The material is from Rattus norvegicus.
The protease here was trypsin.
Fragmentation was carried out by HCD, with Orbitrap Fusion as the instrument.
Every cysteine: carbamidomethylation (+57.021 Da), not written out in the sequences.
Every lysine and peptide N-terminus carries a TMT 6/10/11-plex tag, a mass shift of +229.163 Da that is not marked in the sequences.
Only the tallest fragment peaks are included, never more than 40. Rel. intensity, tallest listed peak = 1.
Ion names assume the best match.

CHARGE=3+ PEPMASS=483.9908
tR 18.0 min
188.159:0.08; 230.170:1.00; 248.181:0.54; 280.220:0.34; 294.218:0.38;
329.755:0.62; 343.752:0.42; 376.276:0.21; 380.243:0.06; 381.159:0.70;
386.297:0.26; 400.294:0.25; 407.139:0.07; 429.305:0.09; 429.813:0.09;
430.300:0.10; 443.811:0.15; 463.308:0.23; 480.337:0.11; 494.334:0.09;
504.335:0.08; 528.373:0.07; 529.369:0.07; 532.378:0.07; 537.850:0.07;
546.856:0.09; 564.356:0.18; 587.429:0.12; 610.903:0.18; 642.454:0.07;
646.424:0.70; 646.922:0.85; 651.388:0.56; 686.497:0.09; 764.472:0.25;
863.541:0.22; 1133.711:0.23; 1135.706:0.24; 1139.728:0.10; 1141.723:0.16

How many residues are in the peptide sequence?
Its length is 7 residues.

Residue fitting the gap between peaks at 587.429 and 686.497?
Gap 99.068: valine (V), residue mass 99.068.

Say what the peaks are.
376.28: y1 +K; 463.31: y2 +S; 564.36: y3 +T; 651.39: y4 +S; 764.47: y5 +I; 863.54: y6 +V; 587.43: b1 +K; 294.22: b1^2; 686.50: b2 +V; 343.75: b2^2; 400.29: b3^2 +I; 443.81: b4^2 +S; 494.33: b5^2 +T; 537.85: b6^2 +S; 230.17: whole tag

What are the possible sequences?
KVISTSK [85%]; alternatively KVLSTSK [10%]

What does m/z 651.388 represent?
The ion at m/z 651.388 is y4, corresponding to the last 4 residues (STSK), charge 1+.

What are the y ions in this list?
y1, y2, y3, y4, y5 and y6.

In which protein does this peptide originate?
2-iminobutanoate/2-iminopropanoate deaminase (Rida, P52759), residues 7 to 13 (other genes whose proteins hold it: 2).

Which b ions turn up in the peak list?
b1, b2, b3, b4, b5 and b6.